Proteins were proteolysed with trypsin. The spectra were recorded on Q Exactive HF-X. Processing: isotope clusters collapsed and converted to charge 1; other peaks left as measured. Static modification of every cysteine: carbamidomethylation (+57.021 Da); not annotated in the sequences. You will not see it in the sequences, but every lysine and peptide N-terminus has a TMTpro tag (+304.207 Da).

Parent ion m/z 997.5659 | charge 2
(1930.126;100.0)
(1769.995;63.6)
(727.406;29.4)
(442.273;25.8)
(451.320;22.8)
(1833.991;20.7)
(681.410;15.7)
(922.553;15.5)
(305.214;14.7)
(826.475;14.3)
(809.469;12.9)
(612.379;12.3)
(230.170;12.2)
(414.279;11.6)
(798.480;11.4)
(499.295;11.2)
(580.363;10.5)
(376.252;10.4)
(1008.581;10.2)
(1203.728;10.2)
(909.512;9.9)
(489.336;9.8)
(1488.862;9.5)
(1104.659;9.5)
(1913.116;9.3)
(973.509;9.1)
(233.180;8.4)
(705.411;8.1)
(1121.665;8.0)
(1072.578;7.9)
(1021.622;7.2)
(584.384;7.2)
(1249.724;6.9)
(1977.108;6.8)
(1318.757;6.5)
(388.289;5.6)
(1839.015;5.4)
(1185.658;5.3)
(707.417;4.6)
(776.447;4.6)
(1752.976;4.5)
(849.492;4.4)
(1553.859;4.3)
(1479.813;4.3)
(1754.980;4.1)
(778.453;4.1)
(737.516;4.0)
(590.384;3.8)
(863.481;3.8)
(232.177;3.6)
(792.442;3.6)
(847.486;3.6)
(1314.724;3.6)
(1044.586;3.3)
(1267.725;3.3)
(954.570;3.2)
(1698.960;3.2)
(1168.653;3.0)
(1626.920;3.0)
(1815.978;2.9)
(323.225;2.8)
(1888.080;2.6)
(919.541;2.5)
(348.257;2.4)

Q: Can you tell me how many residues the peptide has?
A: Peptide length = 12 residues.

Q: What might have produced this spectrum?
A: HGIDVM(+15.99)VLQTEK, probability 99%

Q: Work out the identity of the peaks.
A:
| m/z | ion |
|---|---|
| 727.406 | b4 |
| 442.273 | b1 |
| 451.320 | y1 |
| 681.410 | y3 |
| 922.553 | y5 |
| 305.214 | intact tag |
| 826.475 | b5 |
| 809.469 | y4 |
| 612.379 | b3 |
| 414.279 | a1 |
| 798.480 | a5 |
| 499.295 | b2 |
| 580.363 | y2 |
| 1008.581 | b7-CH4SO |
| 1203.728 | y8-CH4SO |
| 909.512 | b6-CH4SO |
| 1488.862 | y11-CH4SO |
| 1104.659 | y7-CH4SO |
| 973.509 | b6 |
| 1121.665 | b8-CH4SO |
| 1072.578 | b7 |
| 1021.622 | y6 |
| 584.384 | a3 |
| 1249.724 | y8-H2O |
| 1318.757 | y9-CH4SO |
| 1185.658 | b8 |
| 1479.813 | b11-CH4SO |
| 792.442 | y4-NH3 |
| 1044.586 | a7 |
| 1267.725 | y8 |
| 1168.653 | y7 |

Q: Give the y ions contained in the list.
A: y1, y2, y3, y4, y5, y6, y7 and y8.

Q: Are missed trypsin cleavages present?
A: Missed cleavages: none.

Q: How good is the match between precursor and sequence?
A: Calculated m/z: 997.5654; error: +0.5 ppm.

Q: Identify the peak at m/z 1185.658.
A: m/z 1185.658 is due to b8, that is, the first 8 residues (HGIDVMVL), charge 1+.